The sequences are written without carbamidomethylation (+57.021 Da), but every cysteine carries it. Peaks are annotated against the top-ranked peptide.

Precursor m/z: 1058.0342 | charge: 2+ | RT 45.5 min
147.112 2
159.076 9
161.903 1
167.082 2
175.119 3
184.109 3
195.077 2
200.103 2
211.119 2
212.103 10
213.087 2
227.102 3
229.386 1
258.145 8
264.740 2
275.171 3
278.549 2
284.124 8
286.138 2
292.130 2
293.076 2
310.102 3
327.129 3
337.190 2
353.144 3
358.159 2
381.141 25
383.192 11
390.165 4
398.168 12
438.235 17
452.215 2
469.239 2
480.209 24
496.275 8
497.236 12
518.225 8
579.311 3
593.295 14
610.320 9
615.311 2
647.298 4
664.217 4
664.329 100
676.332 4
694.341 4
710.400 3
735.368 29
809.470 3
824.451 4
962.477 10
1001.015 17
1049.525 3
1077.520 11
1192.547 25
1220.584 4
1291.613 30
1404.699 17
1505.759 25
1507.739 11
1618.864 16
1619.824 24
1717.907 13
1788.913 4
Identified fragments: 664.329: y5, 1291.613: y11, 735.368: y6, 1192.547: y10, 1505.759: y13, 381.141: b4-17, 480.209: b5-17, 438.235: y3, 1404.699: y12, 1001.015: y18^2, 593.295: b6-17, 1717.907: y15, 398.168: b4, 497.236: b5, 1077.520: y9, 383.192: internal PN(deam)AV, 212.103: b2, 610.320: b6, 518.225: internal PEYQ, 284.124: internal PN(deam)A, 258.145: y2-17, 496.275: internal PN(deam)AVL, 390.165: internal PEY, 647.298: y5-17, 824.451: b8, 694.341: b7-17, 275.171: y2, 227.102: internal PE, 310.102: b3-17, 1049.525: p-17^2, 327.129: b3, 184.109: a2, 195.077: b2-17, 292.130: internal YQ, 469.239: a5, 147.112: y1, 286.138: internal N(deam)AV, 213.087: internal PN(deam)
Putative IDs: {"NPN(deam)AVLTLVDDNLAPEYQK": 0.99}
Calculated mass: 2114.0532 Da
Mass error: +0.3 ppm
Explained intensity: 79%
Bonds covered: 15 of 18
Protein match: Ras GTPase-activating-like protein IQGAP2 (IQGAP2, Q13576)
Taxon: Homo sapiens
Observed mass: 2114.054 Da

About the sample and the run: In terms of species, the sample is from Homo sapiens. The peptide ions were fragmented by HCD.